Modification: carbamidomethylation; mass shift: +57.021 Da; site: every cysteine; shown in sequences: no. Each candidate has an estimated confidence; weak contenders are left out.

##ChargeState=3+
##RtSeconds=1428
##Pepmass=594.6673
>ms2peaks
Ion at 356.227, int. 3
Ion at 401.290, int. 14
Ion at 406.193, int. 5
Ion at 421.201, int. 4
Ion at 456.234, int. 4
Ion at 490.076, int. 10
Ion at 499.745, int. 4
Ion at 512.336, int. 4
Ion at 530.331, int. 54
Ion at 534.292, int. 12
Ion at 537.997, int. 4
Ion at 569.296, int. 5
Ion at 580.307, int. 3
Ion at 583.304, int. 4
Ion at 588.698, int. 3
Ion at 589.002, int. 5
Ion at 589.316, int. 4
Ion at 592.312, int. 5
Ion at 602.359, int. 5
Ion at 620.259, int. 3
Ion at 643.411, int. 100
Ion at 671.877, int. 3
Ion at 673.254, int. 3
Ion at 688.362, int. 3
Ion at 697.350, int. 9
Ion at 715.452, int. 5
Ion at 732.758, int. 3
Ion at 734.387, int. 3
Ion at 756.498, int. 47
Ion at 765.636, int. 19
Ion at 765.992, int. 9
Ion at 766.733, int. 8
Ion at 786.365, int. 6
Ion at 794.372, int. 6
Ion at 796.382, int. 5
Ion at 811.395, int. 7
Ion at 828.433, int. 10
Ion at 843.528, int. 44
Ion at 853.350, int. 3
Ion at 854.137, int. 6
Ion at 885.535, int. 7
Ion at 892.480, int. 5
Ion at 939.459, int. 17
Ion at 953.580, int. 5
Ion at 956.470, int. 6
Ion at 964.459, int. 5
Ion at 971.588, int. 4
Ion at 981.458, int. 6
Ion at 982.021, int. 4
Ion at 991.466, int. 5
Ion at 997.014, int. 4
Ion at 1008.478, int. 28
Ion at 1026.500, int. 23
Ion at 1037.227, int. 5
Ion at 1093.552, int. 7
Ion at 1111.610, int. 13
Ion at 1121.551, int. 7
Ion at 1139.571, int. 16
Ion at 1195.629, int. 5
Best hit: YKELYNQSLLELIR (prob. 99%)
Calculated monoisotopic mass: 1780.9723 Da
Mass error: +4.3 ppm
Share of listed intensity explained: 63%
Cleavages seen: 9 of 13
Protein match: Annexin (Annexin) Family (P43SY_008530, A0AAD5QEW2)
Protein positions: 64-77
Observed mass: 1780.980 Da
Fragment assignments:
401.290: y3
421.201: b3
530.331: y4
534.292: b4
643.411: y5
697.350: b5
756.498: y6
794.372: b6-NH3
811.395: b6
843.528: y7
939.459: b7
953.580: y8-H2O
971.588: y8
1008.478: b8-H2O
1026.500: b8
1121.551: b9-H2O
1139.571: b9

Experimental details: Organism: Pythium sp. PV So7. The study profiles the secreted/extracellular proteome (secretome) of the human and animal pathogenic oomycete Pythium insidiosum, strain Pi-S, a clinical isolate. Cell-free culture filtrates from cultures grown at ambient (25 °C) and body (37 °C) temperature were analysed in duplicate to find temperature-responsive secreted proteins. Experimental condition: strain: Pi-S; material: cell-free culture filtrate; medium: Sabouraud dextrose broth; time: 7 days; treatment: 37 °C (body temperature). Proteins were proteolysed with trypsin. Instrument used: Bruker Daltonics micrOTOF series.